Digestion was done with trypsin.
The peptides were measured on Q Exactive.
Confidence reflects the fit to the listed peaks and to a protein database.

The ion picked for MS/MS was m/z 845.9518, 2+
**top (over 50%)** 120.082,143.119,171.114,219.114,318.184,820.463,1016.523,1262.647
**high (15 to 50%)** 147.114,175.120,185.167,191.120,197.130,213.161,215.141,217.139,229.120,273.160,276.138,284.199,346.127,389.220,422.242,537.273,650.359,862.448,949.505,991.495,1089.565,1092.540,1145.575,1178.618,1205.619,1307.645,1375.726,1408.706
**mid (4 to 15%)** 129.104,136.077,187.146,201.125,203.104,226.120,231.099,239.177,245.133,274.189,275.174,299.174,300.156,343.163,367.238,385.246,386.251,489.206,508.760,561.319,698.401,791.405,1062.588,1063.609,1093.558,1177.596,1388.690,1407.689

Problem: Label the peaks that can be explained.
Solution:
- 147.114: y1
- 275.174: y2
- 422.242: y3
- 537.273: y4
- 650.359: y5
- 820.463: y7
- 949.505: y8
- 1062.588: y9
- 171.114: b2
- 284.199: b3
- 385.246: b4
- 129.104: y1-H2O
- 367.238: b4-H2O
- 143.119: a2
- 300.156: int(IEG)
- 346.127: int(TED)
- 120.082: immonium F

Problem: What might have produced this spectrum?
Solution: GLLTEDIEGILDFQK - secure, 99%

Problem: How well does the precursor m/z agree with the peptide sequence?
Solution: Calculated m/z 845.9485 implies an error of +3.9 ppm.